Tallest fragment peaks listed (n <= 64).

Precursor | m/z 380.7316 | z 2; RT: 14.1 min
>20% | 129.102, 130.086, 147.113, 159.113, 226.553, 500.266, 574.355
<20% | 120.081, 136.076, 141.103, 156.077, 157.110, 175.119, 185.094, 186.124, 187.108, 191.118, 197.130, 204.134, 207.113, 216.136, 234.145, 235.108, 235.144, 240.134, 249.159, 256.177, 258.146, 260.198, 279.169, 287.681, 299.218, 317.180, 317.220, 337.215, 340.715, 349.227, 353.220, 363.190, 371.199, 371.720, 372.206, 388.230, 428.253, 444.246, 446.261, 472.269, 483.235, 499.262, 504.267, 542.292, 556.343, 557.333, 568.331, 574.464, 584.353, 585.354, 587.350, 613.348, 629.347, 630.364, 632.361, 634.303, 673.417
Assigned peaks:
147.11  y1 +K
204.13  y2 +G
317.22  y3 +L
446.26  y4 +E
574.36  y5 +K
287.68  y5 2+
673.42  y6 +V
337.22  y6 2+
187.11  b2 +SV
444.25  b4 +KE
557.33  b5 +L
279.17  b5 2+
129.10  y1-H2O
130.09  y1-NH3
186.12  y2-H2O
428.25  y4-H2O
556.34  y5-H2O
159.11  a2
371.72  prec-H2O 2+
240.13  int KE-H2O
258.15  int KE
Ranked matches:
  SVKELGK: 99%
Modified residues: none | Elemental formula: C33H61N9O11 | Calculated monoisotopic mass: 759.4491 Da | Share of listed intensity explained: 61% | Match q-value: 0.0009 | Protein match: Beta sliding clamp (Ferpe_1608, H9UDS4) | Protein positions: 199-205 | Organism: Fervidobacterium pennivorans | Neutral mass: 759.449 Da | Residues whose order the peaks leave open: none

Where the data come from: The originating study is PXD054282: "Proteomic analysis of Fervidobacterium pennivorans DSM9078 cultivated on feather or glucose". The biological material was derived from Fervidobacterium pennivorans DSM 9078. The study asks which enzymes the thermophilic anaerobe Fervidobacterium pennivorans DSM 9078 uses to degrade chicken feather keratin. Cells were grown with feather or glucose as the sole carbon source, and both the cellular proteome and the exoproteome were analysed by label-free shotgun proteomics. Conditions of this sample: strain: DSM 9078; genome: CP003260. Protein cleavage by trypsin. Tandem mass spectra were obtained on Orbitrap Exploris 480.